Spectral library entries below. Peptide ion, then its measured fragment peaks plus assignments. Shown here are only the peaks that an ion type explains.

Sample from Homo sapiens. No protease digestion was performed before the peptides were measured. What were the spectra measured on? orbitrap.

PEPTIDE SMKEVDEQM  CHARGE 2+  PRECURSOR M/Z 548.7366
- mz:150.058 ab:100 (y1)
- mz:191.085 ab:48 (a2)
- mz:219.080 ab:12 (b2)
- mz:260.107 ab:29 (y2-H2O)
- mz:261.091 ab:57 (y2-NH3)
- mz:347.175 ab:17 (b3)
- mz:458.206 ab:31 (b4-H2O)
- mz:476.217 ab:57 (b4)
- mz:575.286 ab:23 (b5)
- mz:690.312 ab:44 (b6)
Probability: 0.99

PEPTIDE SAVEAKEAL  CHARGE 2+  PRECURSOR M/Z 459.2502
- mz:131.082 ab:100 (a2)
- mz:132.102 ab:25 (y1)
- mz:159.076 ab:59 (b2)
- mz:203.139 ab:5 (y2)
- mz:240.134 ab:9 (b3-H2O)
- mz:258.146 ab:11 (b3)
- mz:300.155 ab:6 (internal AVE)
- mz:311.172 ab:17 (internal EAK-H2O)
- mz:329.182 ab:26 (internal EAK)
- mz:387.188 ab:4 (b4)
- mz:400.219 ab:10 (internal AKEA)
- mz:428.251 ab:3 (internal VEAK)
- mz:440.214 ab:24 (b5-H2O)
- mz:513.303 ab:5 (y5-H2O)
- mz:531.313 ab:26 (y5)
- mz:642.346 ab:13 (y6-H2O)
- mz:660.356 ab:23 (y6)
- mz:697.353 ab:3 (b7-H2O)
- mz:715.363 ab:7 (b7)
- mz:759.427 ab:3 (y7)
Probability: 0.99

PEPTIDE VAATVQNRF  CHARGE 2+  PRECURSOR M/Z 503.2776
- mz:120.081 ab:12 (F immonium)
- mz:143.118 ab:58 (a2)
- mz:171.113 ab:69 (b2)
- mz:242.150 ab:15 (b3)
- mz:325.187 ab:9 (b4-H2O)
- mz:436.230 ab:14 (y3)
- mz:547.262 ab:13 (y4-NH3)
- mz:564.289 ab:65 (y4)
- mz:663.356 ab:56 (y5)
- mz:764.405 ab:68 (y6)
- mz:817.432 ab:8 (y7-H2O)
- mz:835.442 ab:100 (y7)
- mz:906.478 ab:77 (y8)
Probability: 0.99